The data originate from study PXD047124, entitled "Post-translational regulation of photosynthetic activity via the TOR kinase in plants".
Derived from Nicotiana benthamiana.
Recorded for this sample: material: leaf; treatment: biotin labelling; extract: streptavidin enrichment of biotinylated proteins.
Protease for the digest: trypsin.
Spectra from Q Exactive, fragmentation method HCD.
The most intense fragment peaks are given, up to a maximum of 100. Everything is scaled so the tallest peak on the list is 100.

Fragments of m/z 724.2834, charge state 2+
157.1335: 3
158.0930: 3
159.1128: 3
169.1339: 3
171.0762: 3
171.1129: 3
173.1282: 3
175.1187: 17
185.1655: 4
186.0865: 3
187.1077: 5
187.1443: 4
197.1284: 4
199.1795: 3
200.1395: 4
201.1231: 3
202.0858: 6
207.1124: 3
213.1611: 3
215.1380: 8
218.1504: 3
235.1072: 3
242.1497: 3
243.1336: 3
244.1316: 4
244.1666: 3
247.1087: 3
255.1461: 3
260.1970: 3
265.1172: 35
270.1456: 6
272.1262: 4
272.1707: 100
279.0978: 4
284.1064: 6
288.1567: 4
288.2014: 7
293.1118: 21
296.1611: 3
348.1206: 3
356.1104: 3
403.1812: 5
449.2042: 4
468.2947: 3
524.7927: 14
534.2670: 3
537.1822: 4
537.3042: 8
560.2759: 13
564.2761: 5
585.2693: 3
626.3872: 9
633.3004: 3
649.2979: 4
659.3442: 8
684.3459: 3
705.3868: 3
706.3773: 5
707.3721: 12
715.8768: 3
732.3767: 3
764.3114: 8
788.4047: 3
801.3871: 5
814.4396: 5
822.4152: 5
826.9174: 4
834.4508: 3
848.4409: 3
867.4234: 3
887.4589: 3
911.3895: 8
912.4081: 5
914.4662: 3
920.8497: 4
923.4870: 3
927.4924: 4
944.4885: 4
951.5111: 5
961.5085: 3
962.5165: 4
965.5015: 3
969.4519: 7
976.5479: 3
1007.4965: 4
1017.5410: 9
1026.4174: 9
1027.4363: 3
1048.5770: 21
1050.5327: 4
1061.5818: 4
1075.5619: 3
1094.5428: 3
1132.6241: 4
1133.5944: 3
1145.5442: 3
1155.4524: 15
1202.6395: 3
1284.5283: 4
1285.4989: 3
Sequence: YEEDFDDFDPR
Chance of being right: 99%
Other candidates: none found
Share of listed intensity explained: 37%; Bonds covered: 8 of 10; Neutral mass: 1446.552 Da; Order not fixed by the main ion series: Y1-E2, F8-D9
Peak identities: 175.12 y1 +R, 272.17 y2 +P, 534.27 y4 +FD, 649.30 y5 +D, 764.31 y6 +D, 911.39 y7 +F, 1026.42 y8 +D, 1155.45 y9 +E, 293.11 b2 +YE, 537.18 b4 +ED, 158.09 y1-NH3, 255.15 y2-NH3, 265.12 a2